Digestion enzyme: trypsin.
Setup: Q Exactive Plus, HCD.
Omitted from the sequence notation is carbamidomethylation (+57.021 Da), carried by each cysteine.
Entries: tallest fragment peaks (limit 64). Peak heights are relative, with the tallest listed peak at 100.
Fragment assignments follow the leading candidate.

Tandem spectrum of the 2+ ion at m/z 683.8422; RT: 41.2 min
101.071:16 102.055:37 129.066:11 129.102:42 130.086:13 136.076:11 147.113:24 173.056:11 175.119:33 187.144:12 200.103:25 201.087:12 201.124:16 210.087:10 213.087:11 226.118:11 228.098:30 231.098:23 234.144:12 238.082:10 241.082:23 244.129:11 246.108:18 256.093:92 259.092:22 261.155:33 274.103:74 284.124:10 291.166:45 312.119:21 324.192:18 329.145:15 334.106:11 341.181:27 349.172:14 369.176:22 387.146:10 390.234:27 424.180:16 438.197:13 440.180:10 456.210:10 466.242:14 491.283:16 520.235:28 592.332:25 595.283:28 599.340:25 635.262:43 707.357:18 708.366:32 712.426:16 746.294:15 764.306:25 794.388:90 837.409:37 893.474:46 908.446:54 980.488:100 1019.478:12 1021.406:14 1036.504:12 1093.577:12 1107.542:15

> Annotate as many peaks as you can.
[(147.113, "y1"), (234.144, "y2"), (291.166, "y3"), (390.234, "y4"), (491.283, "y5"), (592.332, "y6"), (707.357, "y7"), (794.388, "y8"), (980.488, "y10"), (1093.577, "y11"), (173.056, "b2"), (274.103, "b3"), (129.102, "y1-H2O"), (130.086, "y1-NH3"), (256.093, "b3-H2O"), (369.176, "b4-H2O"), (456.210, "b5-H2O"), (246.108, "a3"), (201.124, "int LS"), (226.118, "int VGS-H2O"), (244.129, "int VGS")]

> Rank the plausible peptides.
N(deam)GTLSVSDTTVGSK
Conf.: 98%

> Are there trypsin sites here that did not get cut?
No, none.